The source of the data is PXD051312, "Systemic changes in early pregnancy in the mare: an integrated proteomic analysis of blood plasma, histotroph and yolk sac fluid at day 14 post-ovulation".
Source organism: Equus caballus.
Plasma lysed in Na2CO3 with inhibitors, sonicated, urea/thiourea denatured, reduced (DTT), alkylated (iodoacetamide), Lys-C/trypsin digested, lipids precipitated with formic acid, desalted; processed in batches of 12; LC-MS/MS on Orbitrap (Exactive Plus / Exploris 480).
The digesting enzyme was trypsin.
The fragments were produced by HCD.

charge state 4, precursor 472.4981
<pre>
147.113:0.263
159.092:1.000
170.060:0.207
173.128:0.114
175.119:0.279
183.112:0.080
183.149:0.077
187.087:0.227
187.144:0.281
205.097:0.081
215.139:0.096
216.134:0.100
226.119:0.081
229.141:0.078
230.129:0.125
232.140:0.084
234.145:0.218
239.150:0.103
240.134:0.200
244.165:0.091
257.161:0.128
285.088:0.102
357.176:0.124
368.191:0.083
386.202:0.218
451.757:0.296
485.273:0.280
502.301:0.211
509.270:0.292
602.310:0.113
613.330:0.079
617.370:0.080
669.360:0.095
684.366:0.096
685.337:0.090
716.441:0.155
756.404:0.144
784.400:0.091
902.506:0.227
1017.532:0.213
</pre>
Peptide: KQEVQAWDGEVRQVSK, probability 99%
PTMs: none
Elemental formula: C81H131N25O27
Calculated mass: 1885.9646 Da
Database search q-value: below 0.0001
Protein match: Ubiquitin carboxyl-terminal hydrolase (USP5, A0A9L0TL35)
Location: 196-211
Order not shown by the fragments: K1-Q2, G9-E10, R12-V14
Fragment annotation: 147.113 (y1); 234.145 (y2); 617.370 (y5); 716.441 (y6); 902.506 (y8); 451.757 (y8 2+); 1017.532 (y9); 509.270 (y9 2+); 602.310 (y10 2+); 257.161 (b2); 386.202 (b3); 485.273 (b4); 613.330 (b5); 684.366 (b6); 216.134 (y2-H2O); 239.150 (b2-H2O); 240.134 (b2-NH3); 368.191 (b3-H2O); 357.176 (internal QEV); 159.092 (imm W)